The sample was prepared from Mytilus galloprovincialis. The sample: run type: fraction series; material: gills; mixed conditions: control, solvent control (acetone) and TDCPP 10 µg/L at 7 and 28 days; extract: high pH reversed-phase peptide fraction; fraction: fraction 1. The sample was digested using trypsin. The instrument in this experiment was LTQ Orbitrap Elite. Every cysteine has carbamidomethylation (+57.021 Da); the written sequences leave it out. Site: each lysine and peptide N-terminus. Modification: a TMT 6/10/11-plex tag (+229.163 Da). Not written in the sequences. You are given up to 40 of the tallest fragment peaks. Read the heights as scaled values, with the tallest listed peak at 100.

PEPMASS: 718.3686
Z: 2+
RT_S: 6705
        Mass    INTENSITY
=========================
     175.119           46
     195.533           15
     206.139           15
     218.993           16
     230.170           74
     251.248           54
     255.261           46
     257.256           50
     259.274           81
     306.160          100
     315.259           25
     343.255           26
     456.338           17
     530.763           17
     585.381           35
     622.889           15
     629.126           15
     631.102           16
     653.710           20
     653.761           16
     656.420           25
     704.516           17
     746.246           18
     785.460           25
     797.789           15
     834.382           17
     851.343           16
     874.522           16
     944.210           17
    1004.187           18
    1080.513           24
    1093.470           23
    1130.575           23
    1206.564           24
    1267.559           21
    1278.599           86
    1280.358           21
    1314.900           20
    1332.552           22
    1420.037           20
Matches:
1. LLEAEETN(+0.98)MR 98%
PTMs: deamidation on N8 | Molecular formula: C57[13C]4H103N14[15N]O22S | Calculated mass: 1434.7227 Da | Error: -0.1 ppm | Cleavages seen: 7 of 9 | Precursor neutral mass: 1434.723 Da | Stretches of unproven order: E6-N8
Matched peaks: {"y1": 175.119, "whole tag": 230.170, "y2": 306.160, "a1": 315.259, "b1": 343.255, "b2": 456.338, "b3": 585.381, "b4": 656.420, "b5": 785.460, "y9": 1093.470, "b8": 1130.575}